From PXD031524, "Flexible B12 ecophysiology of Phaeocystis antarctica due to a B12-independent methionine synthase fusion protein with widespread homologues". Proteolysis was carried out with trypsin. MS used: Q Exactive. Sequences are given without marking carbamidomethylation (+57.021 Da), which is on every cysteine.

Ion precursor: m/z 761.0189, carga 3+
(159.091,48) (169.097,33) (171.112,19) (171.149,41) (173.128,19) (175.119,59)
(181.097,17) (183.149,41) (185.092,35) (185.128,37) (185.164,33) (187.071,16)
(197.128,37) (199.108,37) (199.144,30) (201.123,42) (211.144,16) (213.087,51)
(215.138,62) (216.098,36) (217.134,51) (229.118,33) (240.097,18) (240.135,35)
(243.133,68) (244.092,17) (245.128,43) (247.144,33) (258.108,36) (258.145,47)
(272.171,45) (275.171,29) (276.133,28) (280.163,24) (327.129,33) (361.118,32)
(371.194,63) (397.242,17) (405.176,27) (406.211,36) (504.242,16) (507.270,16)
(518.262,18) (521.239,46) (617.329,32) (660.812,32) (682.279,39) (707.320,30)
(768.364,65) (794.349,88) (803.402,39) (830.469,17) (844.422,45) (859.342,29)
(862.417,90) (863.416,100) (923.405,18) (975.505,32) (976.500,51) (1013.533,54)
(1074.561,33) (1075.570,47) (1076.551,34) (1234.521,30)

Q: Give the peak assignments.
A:
275.171 → y2 +QK
406.211 → y3 +M
521.239 → y4 +D
707.320 → y5 +W
794.349 → y6 +S
923.405 → y7 +E
682.279 → y11 2+
243.133 → b2 +IE
371.194 → b3 +Q
518.262 → b4 +F
617.329 → b5 +V
258.145 → y2-NH3
215.138 → a2
327.129 → internal PDN
405.176 → internal EQF
504.242 → internal EQFV
159.091 → imm W

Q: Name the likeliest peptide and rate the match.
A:
1. IEQFVITSPDNNESWDMQK: 99%

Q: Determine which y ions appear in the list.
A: y2, y3, y4, y5, y6, y7 and y11.

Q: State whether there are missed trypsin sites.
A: Missed sites: 0.

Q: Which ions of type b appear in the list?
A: b2, b3, b4 and b5.

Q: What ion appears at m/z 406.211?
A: The peak at m/z 406.211 is the ion y3, which here means the last 3 residues (MQK), charge 1+.